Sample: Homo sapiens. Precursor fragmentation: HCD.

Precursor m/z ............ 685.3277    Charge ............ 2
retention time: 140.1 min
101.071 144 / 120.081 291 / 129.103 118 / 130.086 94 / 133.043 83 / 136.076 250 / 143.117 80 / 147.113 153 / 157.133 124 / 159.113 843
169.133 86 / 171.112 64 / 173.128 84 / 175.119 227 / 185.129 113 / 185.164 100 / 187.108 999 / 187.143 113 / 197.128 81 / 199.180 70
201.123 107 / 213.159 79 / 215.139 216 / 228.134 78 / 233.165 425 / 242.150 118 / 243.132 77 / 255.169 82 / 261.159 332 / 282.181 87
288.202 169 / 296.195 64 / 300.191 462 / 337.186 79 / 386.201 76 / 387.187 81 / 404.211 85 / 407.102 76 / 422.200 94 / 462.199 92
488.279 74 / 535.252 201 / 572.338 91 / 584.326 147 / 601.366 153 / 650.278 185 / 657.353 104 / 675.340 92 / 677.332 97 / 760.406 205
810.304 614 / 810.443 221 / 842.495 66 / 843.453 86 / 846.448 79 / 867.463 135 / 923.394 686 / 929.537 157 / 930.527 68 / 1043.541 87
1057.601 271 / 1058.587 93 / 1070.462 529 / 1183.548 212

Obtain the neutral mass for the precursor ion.
A neutral mass of 1368.641 Da follows from (m/z − 1.00728) × 2.

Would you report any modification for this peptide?
Yes. Modification entry: carbamidomethylation on C6.

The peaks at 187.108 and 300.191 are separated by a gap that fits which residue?
For a gap of 113.083, the match is leucine or isoleucine (L/I), with residue mass 113.084.

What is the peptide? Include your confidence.
SVLFLC[Carbamidomethyl]DMQEK, probability 99%

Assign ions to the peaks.
m/z 147.113: y1
m/z 404.211: y3
m/z 535.252: y4
m/z 650.278: y5
m/z 810.304: y6
m/z 923.394: y7
m/z 462.199: y7^2
m/z 1070.462: y8
m/z 1183.548: y9
m/z 187.108: b2
m/z 300.191: b3
m/z 129.103: y1-H2O
m/z 130.086: y1-NH3
m/z 386.201: y3-H2O
m/z 387.187: y3-NH3
m/z 282.181: b3-H2O
m/z 159.113: a2
m/z 185.164: VL-CO internal
m/z 213.159: VL internal
m/z 233.165: LF-CO internal
m/z 261.159: LF internal
m/z 407.102: C[Carbamidomethyl]DM internal
m/z 101.071: immonium Q
m/z 120.081: immonium F
m/z 133.043: immonium C(cam)
Probably mixed in: ALQGASQIIAEIR/2 at m/z 685.40, with y1 175.119, b2 185.129, y2 288.202, y4 488.279, y5 601.366, y8 929.537, y10 1057.601